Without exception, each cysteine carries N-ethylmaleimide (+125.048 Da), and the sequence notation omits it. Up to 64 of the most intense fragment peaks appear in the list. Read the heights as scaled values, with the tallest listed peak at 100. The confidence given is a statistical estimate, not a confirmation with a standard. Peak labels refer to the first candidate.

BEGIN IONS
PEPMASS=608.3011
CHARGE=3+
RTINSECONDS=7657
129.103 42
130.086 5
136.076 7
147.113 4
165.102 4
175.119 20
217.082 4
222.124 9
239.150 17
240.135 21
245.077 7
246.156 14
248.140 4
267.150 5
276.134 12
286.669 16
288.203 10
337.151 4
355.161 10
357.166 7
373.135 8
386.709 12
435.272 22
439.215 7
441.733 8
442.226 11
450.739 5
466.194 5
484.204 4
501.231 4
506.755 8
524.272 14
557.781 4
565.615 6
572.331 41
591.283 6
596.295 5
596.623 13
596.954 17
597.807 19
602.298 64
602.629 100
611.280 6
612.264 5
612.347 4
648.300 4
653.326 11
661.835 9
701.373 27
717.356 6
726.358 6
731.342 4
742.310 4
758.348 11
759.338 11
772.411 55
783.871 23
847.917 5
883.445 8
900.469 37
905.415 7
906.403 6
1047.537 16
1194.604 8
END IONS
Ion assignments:
  175.119 y1
  217.082 int. DE-CO
  239.150 b2-H2O
  240.135 b2-NH3
  245.077 int. DE
  248.140 int. QF-CO
  276.134 int. QF
  286.669 y4²⁺
  288.203 y2
  355.161 b3-NH3
  373.135 int. DEQ
  386.709 y6²⁺
  435.272 y3
  441.733 y7-H2O²⁺
  442.226 y7-NH3²⁺
  450.739 y7²⁺
  484.204 b4-NH3
  501.231 b4
  524.272 y8²⁺
  565.615 y13³⁺
  572.331 y4
  597.807 y9²⁺
  602.298 p-H2O³⁺
  602.629 p-NH3³⁺
  611.280 b5-H2O
  612.264 b5-NH3
  653.326 y10-NH3²⁺
  661.835 y10²⁺
  701.373 y5
  717.356 y11-H2O²⁺
  726.358 y11²⁺
  758.348 b6-H2O
  759.338 b6-NH3
  772.411 y6
  783.871 y12²⁺
  847.917 y13²⁺
  883.445 y7-NH3
  900.469 y7
  905.415 b7-H2O
  906.403 b7-NH3
  1047.537 y8
  1194.604 y9
Candidate: QKDEQFFQAEHFLR
Confidence: 0.99
Modifications: none
Molecular formula: C83H119N23O24
Calculated monoisotopic mass: 1821.8798 Da
Intensity explained: 80%
Species: Drosophila melanogaster
Neutral mass: 1821.881 Da
Residues whose order the peaks leave open: none

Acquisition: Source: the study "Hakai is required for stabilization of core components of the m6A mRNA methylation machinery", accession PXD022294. This one is from Drosophila melanogaster. Recorded for this sample: strain: S2R+; material: cells; genotype: control knockdown (lacZ dsRNA). Protein cleavage by trypsin. Tandem mass spectra were obtained on Q Exactive Plus by means of HCD fragmentation.